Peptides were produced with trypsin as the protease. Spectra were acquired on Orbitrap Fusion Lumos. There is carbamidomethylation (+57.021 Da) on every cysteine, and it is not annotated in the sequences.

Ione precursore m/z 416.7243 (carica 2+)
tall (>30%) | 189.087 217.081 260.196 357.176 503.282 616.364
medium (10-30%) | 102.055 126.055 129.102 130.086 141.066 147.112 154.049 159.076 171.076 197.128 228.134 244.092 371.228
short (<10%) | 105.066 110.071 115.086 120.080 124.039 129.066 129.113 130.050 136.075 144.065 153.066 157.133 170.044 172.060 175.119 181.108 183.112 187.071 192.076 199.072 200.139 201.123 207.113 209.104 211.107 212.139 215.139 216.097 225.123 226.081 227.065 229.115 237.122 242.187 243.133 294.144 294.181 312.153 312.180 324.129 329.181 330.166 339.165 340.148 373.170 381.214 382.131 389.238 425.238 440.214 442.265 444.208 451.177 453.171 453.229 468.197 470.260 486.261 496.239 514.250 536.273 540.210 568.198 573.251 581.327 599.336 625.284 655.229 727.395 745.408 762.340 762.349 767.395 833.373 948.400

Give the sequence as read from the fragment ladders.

The precursor has m/z 416.7243 and charge 2+, which gives a neutral mass of 831.434 Da.

Reading the y ions from the C-terminus, with water plus a proton (19.018) as the start:
y1 147.112: +128.094 = K
y2 260.196: +113.084 = L/I
y3 389.238: +129.042 = E
y4 503.282: +114.044 = N
y5 616.364: +113.082 = L/I
y6 745.408: +129.044 = E
How far from the last y ion to MH+? 87.03 = S

From a start of one proton (1.007), the b ions read from the N-terminal end:
b2 217.081: +216.074 = maybe D + T, or E + S; order not shown
b3 330.166: +113.085 = L/I
b4 444.208: +114.042 = N
b5 573.251: +129.043 = E
Whole peptide (MH+, less water) minus the last b ion: 241.18 = maybe K + L/I; order not shown

The peptide matched here is SELNEIK; its mass is calculated as 831.434 Da. Caveat: nothing in these steps tells L from I.

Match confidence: near certain
Ion assignments: Imm-E 102.055, y1-H2O 129.102, y1-NH3 130.086, y1 147.112, a2 189.087, b2-H2O 199.072, internal-LN-CO 200.139, internal-EL-CO 215.139, internal-NE-CO 216.097, b2 217.081, internal-EL-H2O 225.123, internal-NE-H2O 226.081, internal-LN 228.134, y2-H2O 242.187, internal-EL 243.133, internal-NE 244.092, y2 260.196, b3-H2O 312.153, b3 330.166, internal-ELN-H2O 339.165, internal-ELN 357.176, y3-H2O 371.228, y3 389.238, b4 444.208, internal-LNEI 470.260, y4 503.282, b5 573.251, y5-NH3 599.336, y5 616.364, y6-H2O 727.395, y6 745.408